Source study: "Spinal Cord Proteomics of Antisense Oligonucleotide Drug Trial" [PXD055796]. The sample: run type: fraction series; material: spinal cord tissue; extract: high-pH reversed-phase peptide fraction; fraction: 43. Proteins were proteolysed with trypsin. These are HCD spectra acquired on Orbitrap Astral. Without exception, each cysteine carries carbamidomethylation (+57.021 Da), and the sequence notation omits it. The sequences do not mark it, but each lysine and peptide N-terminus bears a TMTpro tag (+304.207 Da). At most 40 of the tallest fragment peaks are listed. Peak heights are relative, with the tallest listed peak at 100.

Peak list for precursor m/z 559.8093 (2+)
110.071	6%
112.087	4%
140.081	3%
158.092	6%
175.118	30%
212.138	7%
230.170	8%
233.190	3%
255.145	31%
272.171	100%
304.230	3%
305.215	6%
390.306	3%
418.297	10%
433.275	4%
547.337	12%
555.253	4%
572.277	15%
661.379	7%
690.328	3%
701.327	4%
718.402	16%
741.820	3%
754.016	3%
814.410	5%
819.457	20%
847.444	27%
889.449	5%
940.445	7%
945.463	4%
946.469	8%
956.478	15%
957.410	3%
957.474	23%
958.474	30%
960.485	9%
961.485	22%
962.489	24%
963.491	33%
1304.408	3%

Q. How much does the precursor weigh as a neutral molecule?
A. With 1.00728 as the proton mass, (m/z − 1.00728) × 2 = 1117.604 Da.

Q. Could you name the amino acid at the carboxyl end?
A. Arginine (R)

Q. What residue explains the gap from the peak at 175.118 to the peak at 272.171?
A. Taking the difference yields 97.053, in agreement with proline (P), residue mass 97.053.

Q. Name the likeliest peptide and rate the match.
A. LENGEPR
Match confidence: 0.99

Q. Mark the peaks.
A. 175.12 y1; 272.17 y2; 572.28 y5; 418.30 b1; 547.34 b2; 661.38 b3; 718.40 b4; 847.44 b5; 158.09 y1-17; 255.15 y2-17; 555.25 y5-17; 390.31 a1; 112.09 R-17 immonium; 305.22 tag ion